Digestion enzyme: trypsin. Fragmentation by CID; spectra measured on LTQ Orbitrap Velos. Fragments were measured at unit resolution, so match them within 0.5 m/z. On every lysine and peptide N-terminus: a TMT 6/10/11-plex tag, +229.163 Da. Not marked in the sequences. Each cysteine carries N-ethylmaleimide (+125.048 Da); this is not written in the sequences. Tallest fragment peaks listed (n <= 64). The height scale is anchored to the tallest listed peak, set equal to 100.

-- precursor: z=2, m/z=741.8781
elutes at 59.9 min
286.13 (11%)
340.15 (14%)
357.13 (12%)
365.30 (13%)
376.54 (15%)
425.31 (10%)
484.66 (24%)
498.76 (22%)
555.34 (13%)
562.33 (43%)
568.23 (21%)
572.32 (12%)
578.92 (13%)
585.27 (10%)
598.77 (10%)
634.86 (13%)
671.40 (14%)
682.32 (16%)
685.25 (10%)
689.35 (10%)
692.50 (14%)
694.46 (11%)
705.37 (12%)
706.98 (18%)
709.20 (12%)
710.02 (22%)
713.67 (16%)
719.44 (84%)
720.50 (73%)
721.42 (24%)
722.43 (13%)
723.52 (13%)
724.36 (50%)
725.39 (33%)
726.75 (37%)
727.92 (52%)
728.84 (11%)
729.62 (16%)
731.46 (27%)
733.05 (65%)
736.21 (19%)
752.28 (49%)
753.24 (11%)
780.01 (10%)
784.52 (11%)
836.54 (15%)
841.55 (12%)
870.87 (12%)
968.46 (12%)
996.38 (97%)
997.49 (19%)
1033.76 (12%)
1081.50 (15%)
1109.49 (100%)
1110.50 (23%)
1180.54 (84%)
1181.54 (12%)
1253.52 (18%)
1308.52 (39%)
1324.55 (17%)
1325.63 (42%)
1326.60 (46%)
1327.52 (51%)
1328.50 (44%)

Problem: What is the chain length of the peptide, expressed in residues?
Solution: Residues: 9.

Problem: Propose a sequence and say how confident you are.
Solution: CMYPFIAQR [99%]

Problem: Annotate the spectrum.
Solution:
mz,ion
1109.49,b6
996.38,b5
1180.54,b7
733.05,precursor-18^2
724.36,a3
752.28,b3
1308.52,b8
731.46,y6
1110.50,b6+i
997.49,b5+i
1081.50,a6
357.13,y3-17
968.46,a5
1181.54,b7+i
286.13,y2-17
753.24,b3+i

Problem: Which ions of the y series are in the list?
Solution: y6.